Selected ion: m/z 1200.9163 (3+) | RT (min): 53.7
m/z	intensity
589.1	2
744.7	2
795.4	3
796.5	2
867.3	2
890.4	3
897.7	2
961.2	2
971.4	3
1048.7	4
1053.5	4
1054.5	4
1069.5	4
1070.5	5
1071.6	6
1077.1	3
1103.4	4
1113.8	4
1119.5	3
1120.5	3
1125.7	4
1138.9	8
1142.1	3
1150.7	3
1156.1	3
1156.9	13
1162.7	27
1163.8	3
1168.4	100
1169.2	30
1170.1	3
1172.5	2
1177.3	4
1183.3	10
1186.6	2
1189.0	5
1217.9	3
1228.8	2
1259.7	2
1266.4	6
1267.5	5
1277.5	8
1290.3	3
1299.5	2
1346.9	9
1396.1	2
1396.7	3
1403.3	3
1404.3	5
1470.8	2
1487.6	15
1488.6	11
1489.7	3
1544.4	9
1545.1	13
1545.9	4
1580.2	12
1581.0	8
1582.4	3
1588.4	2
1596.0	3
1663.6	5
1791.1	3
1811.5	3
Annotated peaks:
589.1: y5
890.4: y8 +TSL
1119.5: y11 +ASA
1277.5: y13 +SA
1487.6: y15 +PI
1346.9: y27^2
1403.3: y28^2 +L
1544.4: y31^2 +PGQ
1580.2: y32^2 +A
1396.7: b12
1162.7: b22^2
1172.5: y12-18
971.4: b9-98
1070.5: b10-98
1113.8: b22-98^2
1156.9: b23-98^2
1488.6: y15 isotope
Sequences that fit:
1. KFS[+79.9663]APGQLC[+57.0215]VPMTSNLGGSTPISAASATSLGHFTK (99%)
Modified residues: phosphorylation on S3 and carbamidomethylation on C9
Precursor error: +3.3 ppm
Protein: Serine/threonine-protein kinase WNK1 (Wnk1, P83741)
Taxon: Mus musculus
Observed mass: 3599.727 Da
Order not fixed by the main ion series: K1-S3, P5-Q7, C9-M12, T13-T20, P21-I22, S23-A24, A25-A27, T28-L30, G31-K35

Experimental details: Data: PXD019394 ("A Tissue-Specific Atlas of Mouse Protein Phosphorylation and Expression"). In terms of species, the sample is from Mus musculus. Sample details: run type: fraction series; material: testis; extract: phosphopeptides, SCX-IMAC enrichment; fraction: 9. Digestion protease: trypsin. Instrument: LTQ Orbitrap; fragmentation: CID. Fragment tolerance: 0.5 m/z.